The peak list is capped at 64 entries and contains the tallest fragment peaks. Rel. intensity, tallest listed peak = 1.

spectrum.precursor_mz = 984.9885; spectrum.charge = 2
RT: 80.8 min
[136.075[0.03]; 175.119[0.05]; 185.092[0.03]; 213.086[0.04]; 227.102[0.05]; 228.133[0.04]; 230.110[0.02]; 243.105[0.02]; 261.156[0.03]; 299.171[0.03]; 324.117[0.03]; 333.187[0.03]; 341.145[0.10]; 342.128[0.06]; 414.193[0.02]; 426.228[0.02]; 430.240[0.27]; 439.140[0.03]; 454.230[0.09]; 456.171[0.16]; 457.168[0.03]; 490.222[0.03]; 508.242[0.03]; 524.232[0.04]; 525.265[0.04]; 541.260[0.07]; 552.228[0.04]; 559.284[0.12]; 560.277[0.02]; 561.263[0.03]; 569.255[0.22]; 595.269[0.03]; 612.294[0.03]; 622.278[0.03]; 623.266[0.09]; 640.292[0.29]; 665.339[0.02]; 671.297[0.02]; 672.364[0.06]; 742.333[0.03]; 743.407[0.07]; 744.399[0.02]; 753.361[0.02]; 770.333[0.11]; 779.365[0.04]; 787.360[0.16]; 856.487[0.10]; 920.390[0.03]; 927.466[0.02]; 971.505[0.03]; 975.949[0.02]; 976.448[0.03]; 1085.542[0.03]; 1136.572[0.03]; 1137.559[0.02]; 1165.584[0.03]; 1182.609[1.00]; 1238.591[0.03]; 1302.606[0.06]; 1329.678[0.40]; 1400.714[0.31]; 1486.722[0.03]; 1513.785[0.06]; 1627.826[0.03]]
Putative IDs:
1. DPENLAFPNDLAIEPASR	confident
Mods: none
Intensity explained: 85%
Cleavages seen: 15 of 17
Protein match: Bee-milk protein (100116091, A0A7M6UFA6)
Species: Nasonia vitripennis
Ion assignments: y1 at 175.119, a2 at 185.092, b2 at 213.086, internal PE at 227.102, internal NL at 228.133, internal NLA at 299.171, b3-H2O at 324.117, y3 at 333.187, internal PEN at 341.145, b3 at 342.128, y4 at 430.240, b4-NH3 at 439.140, internal PENL at 454.230, b4 at 456.171, internal PENLA at 525.265, a5 at 541.260, b5-NH3 at 552.228, y5 at 559.284, b5 at 569.255, a6 at 612.294, b6-H2O at 622.278, b6-NH3 at 623.266, b6 at 640.292, y12^2 at 665.339, y6 at 672.364, y7 at 743.407, b7-NH3 at 770.333, b7 at 787.360, y8 at 856.487, y17^2 at 927.466, y9 at 971.505, y11-NH3 at 1165.584, y11 at 1182.609, y12 at 1329.678, y13 at 1400.714, y14 at 1513.785, y15 at 1627.826

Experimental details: Species sampled: Nasonia vitripennis. Protease used: trypsin. These spectra were measured on Q Exactive HF.